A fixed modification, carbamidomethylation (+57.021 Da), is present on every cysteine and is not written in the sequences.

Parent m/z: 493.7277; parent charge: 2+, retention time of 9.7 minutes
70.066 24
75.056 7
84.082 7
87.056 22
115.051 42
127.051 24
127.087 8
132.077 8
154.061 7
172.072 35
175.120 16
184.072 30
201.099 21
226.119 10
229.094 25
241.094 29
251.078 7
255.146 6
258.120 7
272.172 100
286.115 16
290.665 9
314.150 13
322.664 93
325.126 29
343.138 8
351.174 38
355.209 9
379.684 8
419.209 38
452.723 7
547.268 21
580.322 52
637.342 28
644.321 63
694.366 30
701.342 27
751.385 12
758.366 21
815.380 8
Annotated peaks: {"175.120": "y1+ +R", "272.172": "y2+ +P", "419.209": "y3+ +M(ox)", "547.268": "y4+ +Q", "644.321": "y5+ +P", "322.664": "y5++", "701.342": "y6+ +G", "351.174": "y6++", "758.366": "y7+ +G", "379.684": "y7++", "815.380": "y8+ +G", "115.051": "b2+ +GG", "172.072": "b3+ +G", "229.094": "b4+ +G", "286.115": "b5+ +G", "343.138": "b6+ +G", "255.146": "y2-NH3+", "355.209": "y3-CH4SO+", "580.322": "y5-CH4SO+", "290.665": "y5-CH4SO++", "314.150": "y5-NH3++", "637.342": "y6-CH4SO+", "694.366": "y7-CH4SO+", "751.385": "y8-CH4SO+", "154.061": "b3-H2O+", "325.126": "b6-H2O+", "87.056": "a2+", "201.099": "a4+", "258.120": "a5+", "226.119": "internal PQ", "70.066": "Imm-P"}
Peptide: GGGGGGPQM(ox)PR
Confidence: very high, 99%
Mods: oxidation on M9
Chemical formula: C38H63N15O14S
Calculated mass: 985.4400 Da
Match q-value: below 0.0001
Organism: Gibberella zeae
Observed mass: 985.441 Da

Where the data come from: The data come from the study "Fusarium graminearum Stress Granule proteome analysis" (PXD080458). The sample was sourced from Fusarium graminearum. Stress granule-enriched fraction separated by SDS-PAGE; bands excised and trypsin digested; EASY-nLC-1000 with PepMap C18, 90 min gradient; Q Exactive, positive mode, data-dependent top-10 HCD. Sample details: extract: stress granule-enriched fraction. Digestion enzyme: trypsin. Instrument = Q Exactive.